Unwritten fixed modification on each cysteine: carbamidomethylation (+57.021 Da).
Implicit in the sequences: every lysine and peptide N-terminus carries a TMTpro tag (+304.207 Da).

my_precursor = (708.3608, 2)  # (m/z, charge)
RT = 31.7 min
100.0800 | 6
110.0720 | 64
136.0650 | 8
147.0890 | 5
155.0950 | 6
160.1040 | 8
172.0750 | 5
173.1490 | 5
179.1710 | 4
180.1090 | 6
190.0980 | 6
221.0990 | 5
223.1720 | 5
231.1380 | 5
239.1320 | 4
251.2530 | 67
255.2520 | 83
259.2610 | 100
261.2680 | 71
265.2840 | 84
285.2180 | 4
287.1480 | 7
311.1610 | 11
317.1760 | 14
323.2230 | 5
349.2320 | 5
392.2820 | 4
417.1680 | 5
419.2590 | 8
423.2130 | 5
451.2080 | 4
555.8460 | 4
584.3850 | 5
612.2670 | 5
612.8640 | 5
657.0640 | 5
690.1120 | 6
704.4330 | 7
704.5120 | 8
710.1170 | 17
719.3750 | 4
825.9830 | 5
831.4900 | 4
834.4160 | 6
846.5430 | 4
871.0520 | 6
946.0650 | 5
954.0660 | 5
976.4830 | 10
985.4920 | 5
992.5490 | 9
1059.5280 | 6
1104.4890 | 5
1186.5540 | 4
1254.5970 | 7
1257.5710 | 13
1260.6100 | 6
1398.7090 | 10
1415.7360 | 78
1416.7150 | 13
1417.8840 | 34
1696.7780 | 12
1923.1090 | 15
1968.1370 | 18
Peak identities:
| m/z | ion |
|---|---|
| 834.4160 | y(6) |
| 419.2590 | b(1) |
| 719.3750 | b(3) |
| 976.4830 | b(5) |
| 423.2130 | y(3)-NH3 |
| 110.0720 | immonium H |
Candidate peptides:
* NYHAWQHR [high]
Modified residues: only the fixed ones
Monoisotopic mass: 1414.7179 Da
Precursor mass error: -7.7 ppm
Bonds covered: 4 of 7
Measured neutral mass: 1414.707 Da

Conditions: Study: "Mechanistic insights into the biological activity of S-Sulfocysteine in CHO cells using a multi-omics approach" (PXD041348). The sample was sourced from Cricetulus griseus. Conditions of this sample: run type: fraction series; strain: CHO-K1 GS; material: cells; extract: tryptic peptides, high pH reversed-phase fraction; fraction: fraction 4. Cleavage enzyme: trypsin. Instrument for these spectra: timsTOF Pro.